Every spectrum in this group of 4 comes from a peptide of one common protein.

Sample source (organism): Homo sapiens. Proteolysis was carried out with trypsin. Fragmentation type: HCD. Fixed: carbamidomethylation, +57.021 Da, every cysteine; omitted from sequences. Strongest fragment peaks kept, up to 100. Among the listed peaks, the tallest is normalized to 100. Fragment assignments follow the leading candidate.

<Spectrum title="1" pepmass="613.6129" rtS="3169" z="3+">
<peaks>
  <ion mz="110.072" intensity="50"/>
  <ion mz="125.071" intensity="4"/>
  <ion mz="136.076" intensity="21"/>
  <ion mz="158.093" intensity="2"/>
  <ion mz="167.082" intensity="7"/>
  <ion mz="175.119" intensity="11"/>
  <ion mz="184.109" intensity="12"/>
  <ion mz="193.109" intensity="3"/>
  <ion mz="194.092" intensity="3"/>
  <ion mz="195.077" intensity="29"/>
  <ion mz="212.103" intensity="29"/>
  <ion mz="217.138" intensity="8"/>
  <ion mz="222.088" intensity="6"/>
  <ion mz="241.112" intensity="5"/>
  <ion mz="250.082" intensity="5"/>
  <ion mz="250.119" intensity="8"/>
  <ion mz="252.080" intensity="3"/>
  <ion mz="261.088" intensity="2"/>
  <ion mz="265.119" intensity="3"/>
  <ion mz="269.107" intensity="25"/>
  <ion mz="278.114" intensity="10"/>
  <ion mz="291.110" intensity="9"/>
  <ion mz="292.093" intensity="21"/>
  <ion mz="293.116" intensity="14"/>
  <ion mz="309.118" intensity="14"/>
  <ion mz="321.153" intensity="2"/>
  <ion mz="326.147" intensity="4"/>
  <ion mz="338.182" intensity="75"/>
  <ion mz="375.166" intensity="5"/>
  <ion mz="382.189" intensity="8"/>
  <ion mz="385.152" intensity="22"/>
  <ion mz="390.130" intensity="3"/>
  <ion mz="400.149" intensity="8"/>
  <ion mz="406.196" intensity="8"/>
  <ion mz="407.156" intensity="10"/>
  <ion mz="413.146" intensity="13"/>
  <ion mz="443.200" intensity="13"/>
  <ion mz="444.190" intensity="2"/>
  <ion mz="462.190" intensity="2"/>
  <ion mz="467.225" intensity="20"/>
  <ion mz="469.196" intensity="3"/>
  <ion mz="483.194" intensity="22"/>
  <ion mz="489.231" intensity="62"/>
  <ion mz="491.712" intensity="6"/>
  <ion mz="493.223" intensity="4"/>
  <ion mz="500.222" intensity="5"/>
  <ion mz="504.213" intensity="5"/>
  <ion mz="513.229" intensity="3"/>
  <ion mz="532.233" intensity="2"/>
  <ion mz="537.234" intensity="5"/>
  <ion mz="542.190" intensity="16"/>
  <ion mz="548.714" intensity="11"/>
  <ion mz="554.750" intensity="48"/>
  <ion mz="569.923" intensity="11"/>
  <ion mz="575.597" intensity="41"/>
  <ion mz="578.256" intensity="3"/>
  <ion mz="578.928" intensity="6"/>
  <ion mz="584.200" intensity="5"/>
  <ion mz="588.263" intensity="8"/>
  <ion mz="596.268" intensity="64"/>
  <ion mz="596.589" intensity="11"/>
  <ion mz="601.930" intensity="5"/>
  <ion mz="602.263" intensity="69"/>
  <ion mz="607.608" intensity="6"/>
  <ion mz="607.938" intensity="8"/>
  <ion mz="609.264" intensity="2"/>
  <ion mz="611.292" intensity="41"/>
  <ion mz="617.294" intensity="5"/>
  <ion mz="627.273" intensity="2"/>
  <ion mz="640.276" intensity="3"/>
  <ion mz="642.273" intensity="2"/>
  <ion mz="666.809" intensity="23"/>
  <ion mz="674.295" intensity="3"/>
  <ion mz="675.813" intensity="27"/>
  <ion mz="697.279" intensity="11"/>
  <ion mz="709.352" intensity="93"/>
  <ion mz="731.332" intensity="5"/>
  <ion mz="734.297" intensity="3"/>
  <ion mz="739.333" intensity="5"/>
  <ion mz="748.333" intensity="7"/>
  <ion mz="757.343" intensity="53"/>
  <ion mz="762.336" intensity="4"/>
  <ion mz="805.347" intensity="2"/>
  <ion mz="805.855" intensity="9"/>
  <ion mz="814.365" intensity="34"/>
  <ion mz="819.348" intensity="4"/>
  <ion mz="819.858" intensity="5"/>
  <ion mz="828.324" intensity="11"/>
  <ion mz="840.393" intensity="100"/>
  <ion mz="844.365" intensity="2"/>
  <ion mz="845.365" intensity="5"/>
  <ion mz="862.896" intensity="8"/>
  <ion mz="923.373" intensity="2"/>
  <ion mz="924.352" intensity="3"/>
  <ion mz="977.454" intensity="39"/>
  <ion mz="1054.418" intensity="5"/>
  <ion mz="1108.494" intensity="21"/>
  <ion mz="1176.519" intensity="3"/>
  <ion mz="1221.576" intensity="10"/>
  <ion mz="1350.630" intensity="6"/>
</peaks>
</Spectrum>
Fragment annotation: 175.119 = y1, 338.182 = y2, 467.225 = y3, 596.268 = y4, 709.352 = y5, 840.393 = y6, 977.454 = y7, 489.231 = y7^2, 1108.494 = y8, 554.750 = y8^2, 1221.576 = y9, 611.292 = y9^2, 1350.630 = y10, 675.813 = y10^2, 757.343 = y11^2, 814.365 = y12^2, 862.896 = y13^2, 575.597 = y13^3, 212.103 = b2, 326.147 = b3, 731.332 = b6, 500.222 = b8^2, 158.093 = y1-NH3, 321.153 = y2-NH3, 578.256 = y4-H2O, 666.809 = y10-H2O^2, 748.333 = y11-H2O^2, 805.855 = y12-NH3^2, 194.092 = b2-H2O, 195.077 = b2-NH3, 309.118 = b3-NH3, 844.365 = b7-H2O, 491.712 = b8-NH3^2, 184.109 = a2, 607.608 = prec-H2O^3, 607.938 = prec-NH3^3, 241.112 = internal MH-CO, 250.119 = internal NY-CO, 265.119 = internal YE-CO, 269.107 = internal MH, 278.114 = internal NY, 293.116 = internal YE, 375.166 = internal PNY, 382.189 = internal IMH, 400.149 = internal MHM, 406.196 = internal YEI, 407.156 = internal NYE, 504.213 = internal PNYE, 513.229 = internal IMHM, 617.294 = internal PNYEI, 110.072 = imm(H), 136.076 = imm(Y)
Top candidate: NPNYEIMHMIEEYR, 99%

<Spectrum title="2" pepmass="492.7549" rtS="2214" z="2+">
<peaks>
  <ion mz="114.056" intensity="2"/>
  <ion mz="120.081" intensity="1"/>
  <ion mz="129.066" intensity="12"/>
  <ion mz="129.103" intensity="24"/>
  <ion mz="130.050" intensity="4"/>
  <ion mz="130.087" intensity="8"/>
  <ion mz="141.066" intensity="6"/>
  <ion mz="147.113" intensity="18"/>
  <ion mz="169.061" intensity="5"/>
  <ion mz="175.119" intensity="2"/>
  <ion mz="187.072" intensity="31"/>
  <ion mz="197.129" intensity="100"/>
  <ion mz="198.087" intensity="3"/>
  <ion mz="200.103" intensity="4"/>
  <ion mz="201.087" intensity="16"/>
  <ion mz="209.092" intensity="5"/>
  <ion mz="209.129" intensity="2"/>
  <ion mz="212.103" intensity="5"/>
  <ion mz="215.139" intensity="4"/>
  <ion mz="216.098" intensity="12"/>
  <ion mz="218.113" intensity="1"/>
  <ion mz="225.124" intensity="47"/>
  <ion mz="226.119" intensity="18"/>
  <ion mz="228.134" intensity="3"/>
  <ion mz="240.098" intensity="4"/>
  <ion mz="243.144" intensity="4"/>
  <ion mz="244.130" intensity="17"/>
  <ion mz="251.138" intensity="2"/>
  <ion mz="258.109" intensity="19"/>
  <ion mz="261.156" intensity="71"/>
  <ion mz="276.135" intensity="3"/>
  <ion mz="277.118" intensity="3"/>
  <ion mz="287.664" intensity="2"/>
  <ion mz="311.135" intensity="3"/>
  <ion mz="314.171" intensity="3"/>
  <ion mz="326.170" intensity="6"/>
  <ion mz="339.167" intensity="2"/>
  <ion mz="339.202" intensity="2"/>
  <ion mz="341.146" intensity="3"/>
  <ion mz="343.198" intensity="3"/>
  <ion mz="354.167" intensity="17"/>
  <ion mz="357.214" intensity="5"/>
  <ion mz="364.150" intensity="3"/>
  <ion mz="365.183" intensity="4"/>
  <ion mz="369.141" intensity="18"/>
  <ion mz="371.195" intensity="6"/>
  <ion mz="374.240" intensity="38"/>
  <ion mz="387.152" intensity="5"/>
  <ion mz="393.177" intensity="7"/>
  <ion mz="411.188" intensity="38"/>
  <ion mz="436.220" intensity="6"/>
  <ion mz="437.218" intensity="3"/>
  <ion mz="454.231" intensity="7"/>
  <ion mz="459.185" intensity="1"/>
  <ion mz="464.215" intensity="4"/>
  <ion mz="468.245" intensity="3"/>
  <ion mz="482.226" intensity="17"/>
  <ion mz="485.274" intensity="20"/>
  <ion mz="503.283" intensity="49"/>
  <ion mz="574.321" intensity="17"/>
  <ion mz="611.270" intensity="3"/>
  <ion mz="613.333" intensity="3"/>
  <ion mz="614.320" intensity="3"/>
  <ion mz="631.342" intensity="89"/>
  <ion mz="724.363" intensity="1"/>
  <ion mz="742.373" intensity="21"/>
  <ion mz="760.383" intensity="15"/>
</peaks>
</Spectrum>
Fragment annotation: 147.113 = y1, 261.156 = y2, 374.240 = y3, 503.283 = y4, 574.321 = y5, 287.664 = y5^2, 631.342 = y6, 760.383 = y7, 225.124 = b2, 354.167 = b3, 411.188 = b4, 482.226 = b5, 611.270 = b6, 129.103 = y1-H2O, 130.087 = y1-NH3, 243.144 = y2-H2O, 244.130 = y2-NH3, 357.214 = y3-NH3, 485.274 = y4-H2O, 613.333 = y6-H2O, 614.320 = y6-NH3, 742.373 = y7-H2O, 393.177 = b4-H2O, 464.215 = b5-H2O, 197.129 = a2, 326.170 = a3, 454.231 = a5, 129.066 = internal GA, 169.061 = internal EG-H2O, 187.072 = internal EG, 201.087 = internal AE, 228.134 = internal IN, 240.098 = internal EGA-H2O, 258.109 = internal EGA, 314.171 = internal AEI, 371.195 = internal LEGA, 387.152 = internal EGAE
Top candidate: (-17.03)-QLEGAEINK, 99%

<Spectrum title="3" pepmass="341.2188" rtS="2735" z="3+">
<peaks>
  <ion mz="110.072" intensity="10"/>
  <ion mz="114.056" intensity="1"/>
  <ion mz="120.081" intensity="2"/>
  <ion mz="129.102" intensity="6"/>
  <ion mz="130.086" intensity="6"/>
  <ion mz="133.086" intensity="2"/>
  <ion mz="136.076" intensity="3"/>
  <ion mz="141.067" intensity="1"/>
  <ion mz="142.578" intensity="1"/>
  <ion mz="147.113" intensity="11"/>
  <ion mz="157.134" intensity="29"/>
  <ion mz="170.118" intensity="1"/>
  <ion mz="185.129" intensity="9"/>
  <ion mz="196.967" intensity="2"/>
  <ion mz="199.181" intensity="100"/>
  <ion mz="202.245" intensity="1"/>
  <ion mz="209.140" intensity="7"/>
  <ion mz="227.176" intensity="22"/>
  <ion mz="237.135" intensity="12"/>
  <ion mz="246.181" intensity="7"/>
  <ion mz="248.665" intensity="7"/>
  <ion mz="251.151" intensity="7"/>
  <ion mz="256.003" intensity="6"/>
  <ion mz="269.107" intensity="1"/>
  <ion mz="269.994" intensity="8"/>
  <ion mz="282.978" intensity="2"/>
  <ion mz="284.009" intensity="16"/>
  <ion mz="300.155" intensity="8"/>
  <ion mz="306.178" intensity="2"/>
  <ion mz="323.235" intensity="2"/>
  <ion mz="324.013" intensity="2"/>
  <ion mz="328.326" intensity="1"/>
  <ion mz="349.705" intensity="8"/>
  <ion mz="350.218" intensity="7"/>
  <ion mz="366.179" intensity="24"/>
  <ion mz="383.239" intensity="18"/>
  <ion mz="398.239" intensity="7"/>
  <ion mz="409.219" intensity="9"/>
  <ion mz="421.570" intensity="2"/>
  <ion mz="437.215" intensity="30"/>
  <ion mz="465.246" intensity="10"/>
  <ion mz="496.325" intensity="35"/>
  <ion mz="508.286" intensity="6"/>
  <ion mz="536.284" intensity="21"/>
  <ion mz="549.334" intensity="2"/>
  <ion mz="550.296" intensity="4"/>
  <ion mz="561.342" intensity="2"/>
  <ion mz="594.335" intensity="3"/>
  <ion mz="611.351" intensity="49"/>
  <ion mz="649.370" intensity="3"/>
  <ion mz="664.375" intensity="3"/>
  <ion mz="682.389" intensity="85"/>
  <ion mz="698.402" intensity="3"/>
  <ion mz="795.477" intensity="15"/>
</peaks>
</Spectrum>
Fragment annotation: 147.113 = y1, 246.181 = y2, 383.239 = y3, 496.325 = y4, 248.665 = y4^2, 611.351 = y5, 306.178 = y5^2, 682.389 = y6, 795.477 = y7, 398.239 = y7^2, 227.176 = b2, 129.102 = y1-H2O, 130.086 = y1-NH3, 664.375 = y6-H2O, 199.181 = a2, 157.134 = internal LA-CO, 185.129 = internal LA, 209.140 = internal HV-CO, 237.135 = internal HV, 251.151 = internal LH, 300.155 = internal LAD, 350.218 = internal LHV, 366.179 = internal DLH, 437.215 = internal ADLH, 465.246 = internal DLHV, 110.072 = imm(H)
Top candidate: LLLADLHVK, 99%

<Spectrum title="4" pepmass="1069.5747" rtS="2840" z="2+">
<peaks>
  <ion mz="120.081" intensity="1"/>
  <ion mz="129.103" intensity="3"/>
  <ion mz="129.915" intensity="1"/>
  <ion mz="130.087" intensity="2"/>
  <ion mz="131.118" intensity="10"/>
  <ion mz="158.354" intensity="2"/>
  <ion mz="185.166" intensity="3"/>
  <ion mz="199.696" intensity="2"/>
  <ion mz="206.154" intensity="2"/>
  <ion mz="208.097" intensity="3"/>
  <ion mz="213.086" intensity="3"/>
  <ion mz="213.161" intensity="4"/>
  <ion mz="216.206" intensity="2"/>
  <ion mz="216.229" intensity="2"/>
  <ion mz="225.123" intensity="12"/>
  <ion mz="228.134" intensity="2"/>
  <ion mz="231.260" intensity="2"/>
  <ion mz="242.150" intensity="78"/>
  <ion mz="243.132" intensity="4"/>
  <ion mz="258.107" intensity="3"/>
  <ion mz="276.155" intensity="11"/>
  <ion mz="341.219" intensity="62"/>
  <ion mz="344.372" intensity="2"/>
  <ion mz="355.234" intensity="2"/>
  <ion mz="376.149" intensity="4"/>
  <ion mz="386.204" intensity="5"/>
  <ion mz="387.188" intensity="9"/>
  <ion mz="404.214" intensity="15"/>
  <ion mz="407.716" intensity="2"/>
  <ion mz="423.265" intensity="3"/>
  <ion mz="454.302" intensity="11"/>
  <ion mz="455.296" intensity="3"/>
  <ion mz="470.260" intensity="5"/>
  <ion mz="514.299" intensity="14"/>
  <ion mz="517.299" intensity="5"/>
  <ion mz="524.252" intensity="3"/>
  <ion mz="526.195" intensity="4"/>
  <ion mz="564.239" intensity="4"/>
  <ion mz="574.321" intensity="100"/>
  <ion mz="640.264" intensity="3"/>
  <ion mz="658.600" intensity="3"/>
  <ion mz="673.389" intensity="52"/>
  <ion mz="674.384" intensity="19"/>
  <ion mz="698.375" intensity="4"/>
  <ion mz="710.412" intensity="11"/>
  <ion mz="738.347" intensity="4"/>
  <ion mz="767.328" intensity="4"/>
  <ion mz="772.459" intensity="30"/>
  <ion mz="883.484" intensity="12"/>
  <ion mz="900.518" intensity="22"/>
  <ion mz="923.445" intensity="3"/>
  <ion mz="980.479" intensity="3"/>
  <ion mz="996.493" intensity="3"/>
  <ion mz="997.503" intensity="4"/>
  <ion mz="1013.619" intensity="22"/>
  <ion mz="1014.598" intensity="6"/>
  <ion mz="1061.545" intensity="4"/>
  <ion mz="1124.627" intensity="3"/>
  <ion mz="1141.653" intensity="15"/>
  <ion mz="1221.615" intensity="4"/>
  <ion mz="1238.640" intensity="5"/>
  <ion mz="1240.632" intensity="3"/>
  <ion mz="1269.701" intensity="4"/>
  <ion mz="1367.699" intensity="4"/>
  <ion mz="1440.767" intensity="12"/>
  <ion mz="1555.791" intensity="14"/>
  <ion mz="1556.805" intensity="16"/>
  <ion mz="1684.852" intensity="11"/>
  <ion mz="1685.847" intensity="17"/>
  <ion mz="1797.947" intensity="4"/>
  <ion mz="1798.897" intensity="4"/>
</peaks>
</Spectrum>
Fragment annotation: 276.155 = y2, 404.214 = y3, 517.299 = y4, 574.321 = y5, 673.389 = y6, 772.459 = y7, 900.518 = y8, 1141.653 = y10, 1440.767 = y13, 1555.791 = y14, 1684.852 = y15, 1797.947 = y16, 242.150 = b2, 341.219 = b3, 454.302 = b4, 698.375 = b6, 997.503 = b9, 1238.640 = b11, 129.103 = y1-H2O, 130.087 = y1-NH3, 386.204 = y3-H2O, 387.188 = y3-NH3, 883.484 = y8-NH3, 1124.627 = y10-NH3, 225.123 = b2-NH3, 980.479 = b9-NH3, 1221.615 = b11-NH3, 185.166 = internal VL-CO, 213.161 = internal VL, 228.134 = internal QV, 258.107 = internal QE, 470.260 = internal QVLE, 1556.805 = y14 isotope, 1685.847 = y15 isotope
Top candidate: LQVLEDGNQQIQVVGLQEK, 99%

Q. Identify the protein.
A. Kinesin-like protein KIF2B (KIF2B, Q8N4N8).

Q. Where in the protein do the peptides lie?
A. NPNYEIMHMIEEYR (182-195), LQVLEDGNQQIQVVGLQEK (374-392), QLEGAEINK (465-473), LLLADLHVK (661-669).

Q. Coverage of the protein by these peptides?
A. The peptides include 51 of the 673 residues of the protein (8%).